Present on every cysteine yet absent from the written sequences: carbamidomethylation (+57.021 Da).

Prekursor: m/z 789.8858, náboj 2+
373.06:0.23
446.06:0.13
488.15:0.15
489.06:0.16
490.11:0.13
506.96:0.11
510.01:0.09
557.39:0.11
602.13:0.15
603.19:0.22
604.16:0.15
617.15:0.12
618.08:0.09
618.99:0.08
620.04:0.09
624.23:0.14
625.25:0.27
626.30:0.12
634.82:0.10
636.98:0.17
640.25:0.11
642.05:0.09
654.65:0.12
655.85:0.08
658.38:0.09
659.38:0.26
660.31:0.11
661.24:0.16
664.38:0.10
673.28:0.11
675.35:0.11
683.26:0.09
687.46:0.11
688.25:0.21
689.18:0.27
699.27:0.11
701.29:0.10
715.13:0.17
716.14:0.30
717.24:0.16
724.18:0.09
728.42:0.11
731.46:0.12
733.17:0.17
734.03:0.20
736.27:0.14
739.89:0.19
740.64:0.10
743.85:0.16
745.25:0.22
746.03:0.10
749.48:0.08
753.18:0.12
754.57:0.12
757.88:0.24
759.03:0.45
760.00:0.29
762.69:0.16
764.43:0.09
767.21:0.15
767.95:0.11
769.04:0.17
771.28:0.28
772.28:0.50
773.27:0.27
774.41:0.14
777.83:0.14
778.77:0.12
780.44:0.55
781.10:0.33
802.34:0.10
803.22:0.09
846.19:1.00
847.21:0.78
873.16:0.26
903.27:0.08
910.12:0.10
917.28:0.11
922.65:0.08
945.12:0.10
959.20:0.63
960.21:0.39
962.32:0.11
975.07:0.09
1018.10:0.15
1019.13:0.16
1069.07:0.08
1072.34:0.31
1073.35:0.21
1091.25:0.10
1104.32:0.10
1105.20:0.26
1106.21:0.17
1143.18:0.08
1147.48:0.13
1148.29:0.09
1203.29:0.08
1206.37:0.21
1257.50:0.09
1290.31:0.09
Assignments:
373.06: y3
488.15: y4
617.15: y5
688.25: y6
759.03: y7
846.19: y8
959.20: y9
1072.34: y10
1257.50: y12
506.96: b5
620.04: b6
733.17: b7
962.32: b10
1206.37: b12
489.06: b5-H2O
602.13: b6-H2O
603.19: b6-NH3
716.14: b7-NH3
780.44: p-H2O++
717.24: b7-NH3 iso1
760.00: y7 iso1
960.21: y9 iso1
Ranking:
1. SYANALISAAEDPEK (99%)
PTMs: none; Molecular formula: C68H107N17O26; Share of listed intensity explained: 34%; Protein: Uncharacterized protein (KP509_25G000800, A0A8T2RMC1); Location: 119-133; Taxon: Ceratopteris richardii; Measured neutral mass: 1577.757 Da; Order not shown by the fragments: S1-A3, N4-A5, P13-K15

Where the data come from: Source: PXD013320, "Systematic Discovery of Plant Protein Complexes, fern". The sample under study is from Ceratopteris richardii. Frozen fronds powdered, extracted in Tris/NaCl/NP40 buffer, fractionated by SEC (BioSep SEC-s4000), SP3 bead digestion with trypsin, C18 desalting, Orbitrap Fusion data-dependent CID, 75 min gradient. The sample: run type: fraction series; material: frond extract; extract: native extract, size exclusion chromatography. The sample was digested using trypsin. Instrument used: Orbitrap Fusion. Fragment tolerance: 0.5 m/z.